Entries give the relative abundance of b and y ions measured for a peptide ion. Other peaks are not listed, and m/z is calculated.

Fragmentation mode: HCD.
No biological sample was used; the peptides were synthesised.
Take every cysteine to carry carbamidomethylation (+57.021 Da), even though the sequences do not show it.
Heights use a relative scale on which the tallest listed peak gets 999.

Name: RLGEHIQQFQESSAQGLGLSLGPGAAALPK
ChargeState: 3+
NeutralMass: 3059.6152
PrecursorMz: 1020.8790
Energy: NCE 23
mz_array: [147.113,244.166,270.192,357.250,428.287,456.257,481.762,499.324,593.315,619.325,683.847,706.399,724.435,725.425,727.363,770.879,781.457,806.397,834.458,870.427,894.541,898.937,955.479,962.517,981.573,983.990,1040.532,1084.048,1094.657,1109.585,1151.678,1169.101,1237.644,1264.762,1281.657,1317.175,1321.784,1352.694,1366.686,1409.236,1449.842,1611.787]
intensity_array: [85,949,92,172,117,125,133,145,105,105,366,292,542,263,166,132,999,179,173,725,397,890,545,180,777,653,453,151,262,153,880,220,162,105,86,79,196,119,126,108,86,128]
assignment: ["y1","y2","b2","y3","y4","b4","b8^2+","y5","b5","b10^2+","b11^2+","b6","y8","y16^2+","b12^2+","b13^2+","y9","b14^2+","b7","b15^2+","y10","b16^2+","b17^2+","b8","y11","b18^2+","b19^2+","b20^2+","y12","b9","y13","b22^2+","b10","y14","b25^2+","b26^2+","y15","b27^2+","b11","b28^2+","y16","b14"]

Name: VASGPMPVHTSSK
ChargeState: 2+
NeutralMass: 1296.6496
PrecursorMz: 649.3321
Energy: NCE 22
mz_array: [171.113,492.253,520.763,543.260,559.283,564.279,599.798,640.312,755.405,876.440,983.498,1040.519,1127.551]
intensity_array: [145,68,220,84,83,999,290,570,214,62,181,70,151]
assignment: ["b2","y9^2+","y10^2+","b6","y5","y11^2+","y12^2+","b7","y7","b9","y9","y10","y11"]

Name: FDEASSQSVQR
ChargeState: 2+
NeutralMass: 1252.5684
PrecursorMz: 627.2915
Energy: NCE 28
mz_array: [175.119,263.103,303.178,392.145,396.204,402.246,431.723,463.182,489.278,496.244,550.214,553.757,617.337,704.369,791.401,852.337,862.438,991.480,1106.507]
intensity_array: [128,716,169,415,16,98,19,247,347,45,69,34,201,484,999,15,517,348,178]
assignment: ["y1","b2","y2","b3","y7^2+","y3","y8^2+","b4","y4","y9^2+","b5","y10^2+","y5","y6","y7","b8","y8","y9","y10"]